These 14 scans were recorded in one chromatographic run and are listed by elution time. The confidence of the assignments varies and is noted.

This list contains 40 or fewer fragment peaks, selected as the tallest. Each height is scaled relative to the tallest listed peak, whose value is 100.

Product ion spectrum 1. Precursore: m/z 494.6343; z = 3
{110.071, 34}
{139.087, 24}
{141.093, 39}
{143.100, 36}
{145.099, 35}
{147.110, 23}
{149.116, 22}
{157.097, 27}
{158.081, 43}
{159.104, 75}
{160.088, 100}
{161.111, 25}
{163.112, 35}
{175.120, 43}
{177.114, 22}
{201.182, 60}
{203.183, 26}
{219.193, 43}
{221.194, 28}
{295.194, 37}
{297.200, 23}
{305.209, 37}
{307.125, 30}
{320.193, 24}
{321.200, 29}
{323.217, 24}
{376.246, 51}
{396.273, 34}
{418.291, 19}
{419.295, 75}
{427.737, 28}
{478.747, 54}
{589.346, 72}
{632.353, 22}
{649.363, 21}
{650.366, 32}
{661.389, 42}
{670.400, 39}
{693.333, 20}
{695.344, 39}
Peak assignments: 175.12 = y1; 376.25 = b1; 396.27 = y4^2
Proposed sequence: [iTRAQ8plex]-AGEEALK[iTRAQ8plex]R - uncertain, 40%

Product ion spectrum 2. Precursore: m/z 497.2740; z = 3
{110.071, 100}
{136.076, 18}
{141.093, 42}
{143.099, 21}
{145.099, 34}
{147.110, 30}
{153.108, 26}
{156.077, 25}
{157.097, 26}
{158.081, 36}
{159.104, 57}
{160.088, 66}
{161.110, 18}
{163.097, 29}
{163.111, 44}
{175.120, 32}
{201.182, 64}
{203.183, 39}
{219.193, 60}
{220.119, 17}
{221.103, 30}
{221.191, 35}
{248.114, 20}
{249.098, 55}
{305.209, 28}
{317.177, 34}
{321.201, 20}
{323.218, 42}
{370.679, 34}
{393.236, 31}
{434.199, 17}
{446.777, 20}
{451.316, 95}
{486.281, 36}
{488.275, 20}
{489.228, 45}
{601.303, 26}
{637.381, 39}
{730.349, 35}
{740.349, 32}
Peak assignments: no assignments
Proposed sequence: unknown

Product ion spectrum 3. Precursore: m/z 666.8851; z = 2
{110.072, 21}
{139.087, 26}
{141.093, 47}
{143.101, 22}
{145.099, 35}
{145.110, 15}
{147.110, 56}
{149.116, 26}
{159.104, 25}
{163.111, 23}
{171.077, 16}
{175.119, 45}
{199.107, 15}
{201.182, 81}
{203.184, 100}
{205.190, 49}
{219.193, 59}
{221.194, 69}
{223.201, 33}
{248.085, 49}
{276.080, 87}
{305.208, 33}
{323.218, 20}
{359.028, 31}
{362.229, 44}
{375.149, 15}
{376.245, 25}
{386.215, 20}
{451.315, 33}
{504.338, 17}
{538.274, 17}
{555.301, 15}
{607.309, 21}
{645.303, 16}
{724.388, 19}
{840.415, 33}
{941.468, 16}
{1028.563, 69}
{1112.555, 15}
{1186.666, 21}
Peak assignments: 362.23 = b1; 451.32 = y1; 724.39 = b4
Proposed sequence: [iTRAQ8plex]-GTFNTGK[iTRAQ8plex] - uncertain, 45%

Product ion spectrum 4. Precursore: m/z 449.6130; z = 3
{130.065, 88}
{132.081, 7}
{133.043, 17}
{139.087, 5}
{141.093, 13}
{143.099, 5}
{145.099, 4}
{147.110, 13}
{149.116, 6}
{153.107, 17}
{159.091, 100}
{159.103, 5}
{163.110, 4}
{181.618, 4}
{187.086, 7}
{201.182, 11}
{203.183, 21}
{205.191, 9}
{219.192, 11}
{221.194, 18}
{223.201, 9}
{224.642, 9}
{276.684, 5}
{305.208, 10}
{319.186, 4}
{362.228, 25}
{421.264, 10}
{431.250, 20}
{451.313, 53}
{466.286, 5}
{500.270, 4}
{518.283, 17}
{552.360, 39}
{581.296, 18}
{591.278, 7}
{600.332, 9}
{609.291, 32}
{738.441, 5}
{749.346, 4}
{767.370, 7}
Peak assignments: no assignments
Proposed sequence: unknown

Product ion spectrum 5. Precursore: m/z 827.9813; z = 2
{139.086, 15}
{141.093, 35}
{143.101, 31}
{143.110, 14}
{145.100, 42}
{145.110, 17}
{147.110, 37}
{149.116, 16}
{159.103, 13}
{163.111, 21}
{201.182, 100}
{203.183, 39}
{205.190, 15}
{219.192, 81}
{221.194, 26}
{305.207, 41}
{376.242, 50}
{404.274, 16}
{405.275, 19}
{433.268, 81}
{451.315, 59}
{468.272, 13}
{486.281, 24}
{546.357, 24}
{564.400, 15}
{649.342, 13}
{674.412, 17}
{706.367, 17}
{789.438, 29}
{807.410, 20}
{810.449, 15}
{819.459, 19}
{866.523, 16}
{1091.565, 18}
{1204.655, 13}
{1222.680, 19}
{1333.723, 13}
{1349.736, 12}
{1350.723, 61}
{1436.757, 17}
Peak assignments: 405.28 = a1; 433.27 = b1; 451.32 = y1; 546.36 = b2; 564.40 = y2; 674.41 = b3; 789.44 = b4; 819.46 = parent-17^2; 866.52 = y5; 1091.57 = b7; 1204.66 = b8; 1222.68 = y8
Proposed sequence: [iTRAQ8plex]-QLQDSSQLK[iTRAQ8plex] - favoured, 80%

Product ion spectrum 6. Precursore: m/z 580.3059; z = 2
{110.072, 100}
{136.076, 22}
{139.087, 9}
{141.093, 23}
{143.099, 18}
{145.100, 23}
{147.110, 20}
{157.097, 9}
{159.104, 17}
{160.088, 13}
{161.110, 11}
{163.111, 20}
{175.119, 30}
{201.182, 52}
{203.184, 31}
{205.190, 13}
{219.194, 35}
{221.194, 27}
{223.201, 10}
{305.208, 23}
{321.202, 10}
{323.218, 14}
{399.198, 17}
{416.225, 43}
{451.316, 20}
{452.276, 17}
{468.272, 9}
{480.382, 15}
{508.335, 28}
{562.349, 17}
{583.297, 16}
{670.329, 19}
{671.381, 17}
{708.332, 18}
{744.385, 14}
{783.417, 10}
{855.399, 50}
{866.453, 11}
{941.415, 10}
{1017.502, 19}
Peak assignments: no assignments
Proposed sequence: unassigned

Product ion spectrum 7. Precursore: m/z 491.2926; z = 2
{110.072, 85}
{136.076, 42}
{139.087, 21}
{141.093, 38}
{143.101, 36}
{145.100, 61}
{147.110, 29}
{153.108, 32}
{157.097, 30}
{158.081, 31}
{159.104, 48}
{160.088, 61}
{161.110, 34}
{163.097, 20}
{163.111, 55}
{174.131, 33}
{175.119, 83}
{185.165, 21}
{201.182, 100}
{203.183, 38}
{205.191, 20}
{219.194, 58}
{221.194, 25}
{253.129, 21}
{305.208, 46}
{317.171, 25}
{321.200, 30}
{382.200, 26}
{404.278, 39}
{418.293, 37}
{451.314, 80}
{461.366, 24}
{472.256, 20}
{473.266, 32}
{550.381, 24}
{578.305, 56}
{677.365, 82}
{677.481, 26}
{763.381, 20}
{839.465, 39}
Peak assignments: no assignments
Proposed sequence: not identified

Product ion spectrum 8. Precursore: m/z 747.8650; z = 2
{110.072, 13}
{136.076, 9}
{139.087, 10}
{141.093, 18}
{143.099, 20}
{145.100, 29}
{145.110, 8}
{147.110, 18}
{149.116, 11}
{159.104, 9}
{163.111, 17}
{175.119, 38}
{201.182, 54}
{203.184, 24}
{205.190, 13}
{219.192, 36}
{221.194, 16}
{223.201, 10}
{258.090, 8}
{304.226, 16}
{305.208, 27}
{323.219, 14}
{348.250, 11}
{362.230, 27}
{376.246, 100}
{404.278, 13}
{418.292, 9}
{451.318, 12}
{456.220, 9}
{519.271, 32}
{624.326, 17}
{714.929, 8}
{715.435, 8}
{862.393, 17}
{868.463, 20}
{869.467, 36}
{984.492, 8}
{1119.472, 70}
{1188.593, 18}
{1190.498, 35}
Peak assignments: 175.12 = y1; 348.25 = a1; 376.25 = b1; 519.27 = y4; 862.39 = y7; 1119.47 = y9
Proposed sequence: [iTRAQ8plex]-APC[Carbamidomethyl]PMDC[Carbamidomethyl]AIR - uncertain, 55%

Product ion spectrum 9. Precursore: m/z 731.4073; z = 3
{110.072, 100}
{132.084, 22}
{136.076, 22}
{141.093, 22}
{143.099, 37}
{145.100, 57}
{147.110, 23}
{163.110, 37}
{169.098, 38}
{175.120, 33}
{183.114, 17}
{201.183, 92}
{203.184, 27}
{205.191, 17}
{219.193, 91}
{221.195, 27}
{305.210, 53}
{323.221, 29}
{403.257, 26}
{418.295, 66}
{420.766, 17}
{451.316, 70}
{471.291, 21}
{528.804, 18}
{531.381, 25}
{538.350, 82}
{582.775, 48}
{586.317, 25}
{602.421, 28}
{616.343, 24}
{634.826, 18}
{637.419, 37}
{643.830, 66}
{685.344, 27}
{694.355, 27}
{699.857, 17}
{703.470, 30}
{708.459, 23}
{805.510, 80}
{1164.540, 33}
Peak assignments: no assignments
Proposed sequence: no reliable match

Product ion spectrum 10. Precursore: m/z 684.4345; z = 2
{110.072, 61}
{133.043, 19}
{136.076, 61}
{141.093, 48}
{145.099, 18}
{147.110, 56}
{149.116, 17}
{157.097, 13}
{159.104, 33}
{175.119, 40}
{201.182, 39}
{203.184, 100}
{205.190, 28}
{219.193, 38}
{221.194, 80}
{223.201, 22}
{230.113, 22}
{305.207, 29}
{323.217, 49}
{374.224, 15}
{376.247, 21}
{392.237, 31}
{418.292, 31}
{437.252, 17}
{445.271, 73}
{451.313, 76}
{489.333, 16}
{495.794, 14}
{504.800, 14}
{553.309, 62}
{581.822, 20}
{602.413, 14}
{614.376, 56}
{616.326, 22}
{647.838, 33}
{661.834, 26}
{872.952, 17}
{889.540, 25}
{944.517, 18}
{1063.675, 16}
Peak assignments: 376.25 = b1; 451.31 = y1; 489.33 = b2; 602.41 = b3
Proposed sequence: [iTRAQ8plex]-ALLVSEK[iTRAQ8plex] - outside chance, 35%

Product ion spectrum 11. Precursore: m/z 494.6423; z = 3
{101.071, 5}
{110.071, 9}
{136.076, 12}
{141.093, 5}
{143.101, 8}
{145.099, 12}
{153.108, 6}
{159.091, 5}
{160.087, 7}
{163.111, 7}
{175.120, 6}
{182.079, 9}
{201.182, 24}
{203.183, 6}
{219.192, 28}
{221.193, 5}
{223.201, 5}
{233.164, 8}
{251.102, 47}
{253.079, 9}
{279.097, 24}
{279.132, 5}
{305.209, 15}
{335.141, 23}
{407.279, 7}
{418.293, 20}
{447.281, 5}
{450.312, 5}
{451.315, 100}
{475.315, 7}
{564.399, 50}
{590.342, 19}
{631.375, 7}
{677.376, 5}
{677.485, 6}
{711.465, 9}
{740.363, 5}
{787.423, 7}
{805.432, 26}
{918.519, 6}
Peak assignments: 101.07 = immonium Q; 305.21 = tag ion; 418.29 = b1; 451.32 = y1; 475.32 = b2; 564.40 = y2; 590.34 = b3; 677.38 = b4; 677.49 = y3; 787.42 = b5-18; 805.43 = b5; 918.52 = b6
Proposed sequence: [iTRAQ8plex]-LGDSQLIK[iTRAQ8plex] - probable, 95%
Mods: an iTRAQ 8-plex tag on the N-terminus and an iTRAQ 8-plex tag on K8
Matched intensity: 46%
From protein: RSE1/DDB1/CPSF1 first beta-propeller domain-containing protein (C7M84_008998, A0A423T845)
Location: 311-318

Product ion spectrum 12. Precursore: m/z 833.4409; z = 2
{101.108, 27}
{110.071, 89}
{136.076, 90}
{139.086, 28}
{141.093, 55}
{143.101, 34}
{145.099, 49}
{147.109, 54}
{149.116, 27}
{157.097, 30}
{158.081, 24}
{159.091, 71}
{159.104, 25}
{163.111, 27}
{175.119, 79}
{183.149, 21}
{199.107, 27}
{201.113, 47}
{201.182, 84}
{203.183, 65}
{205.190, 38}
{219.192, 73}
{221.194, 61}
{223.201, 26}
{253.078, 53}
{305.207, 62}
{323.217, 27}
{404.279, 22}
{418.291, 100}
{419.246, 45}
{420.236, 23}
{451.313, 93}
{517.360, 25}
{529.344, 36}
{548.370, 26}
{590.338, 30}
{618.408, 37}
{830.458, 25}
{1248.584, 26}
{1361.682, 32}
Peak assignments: 159.09 = immonium W; 175.12 = y1; 418.29 = b1; 529.34 = y4; 830.46 = y6; 1248.58 = y10
Proposed sequence: [iTRAQ8plex]-ISDTDWDLIQR - uncertain, 60%

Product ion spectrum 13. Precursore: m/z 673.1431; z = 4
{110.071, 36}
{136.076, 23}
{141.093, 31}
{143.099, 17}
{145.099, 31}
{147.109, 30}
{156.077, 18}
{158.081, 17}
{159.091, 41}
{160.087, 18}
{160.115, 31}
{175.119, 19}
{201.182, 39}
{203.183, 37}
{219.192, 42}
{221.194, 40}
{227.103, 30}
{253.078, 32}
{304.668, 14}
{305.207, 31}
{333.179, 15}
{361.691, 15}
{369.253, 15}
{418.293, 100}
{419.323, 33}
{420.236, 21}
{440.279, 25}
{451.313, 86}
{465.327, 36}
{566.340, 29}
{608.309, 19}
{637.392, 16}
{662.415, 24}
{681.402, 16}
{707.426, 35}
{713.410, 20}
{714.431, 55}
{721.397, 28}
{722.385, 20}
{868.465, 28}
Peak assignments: no assignments
Proposed sequence: unknown

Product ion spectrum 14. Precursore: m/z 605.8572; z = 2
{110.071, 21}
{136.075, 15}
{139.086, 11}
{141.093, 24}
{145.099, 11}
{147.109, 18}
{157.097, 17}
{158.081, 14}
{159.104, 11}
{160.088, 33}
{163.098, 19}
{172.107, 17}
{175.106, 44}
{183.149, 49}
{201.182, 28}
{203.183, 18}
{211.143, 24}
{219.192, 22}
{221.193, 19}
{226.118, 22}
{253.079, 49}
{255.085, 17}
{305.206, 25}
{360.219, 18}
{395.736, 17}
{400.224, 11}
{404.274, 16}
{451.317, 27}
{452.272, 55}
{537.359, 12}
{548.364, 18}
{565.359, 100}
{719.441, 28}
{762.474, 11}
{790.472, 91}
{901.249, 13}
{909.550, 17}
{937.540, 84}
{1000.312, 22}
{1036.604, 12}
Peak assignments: no assignments
Proposed sequence: no peptide assigned

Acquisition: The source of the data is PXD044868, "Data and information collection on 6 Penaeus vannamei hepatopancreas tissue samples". The sample under study is from Penaeus vannamei. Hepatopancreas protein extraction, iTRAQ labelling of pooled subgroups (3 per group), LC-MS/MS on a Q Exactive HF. Conditions of this sample: material: hepatopancreas; treatment: white spot syndrome virus infection; time: 12 h post infection. Enzymatic digestion was performed using trypsin. Instrument = Q Exactive HF.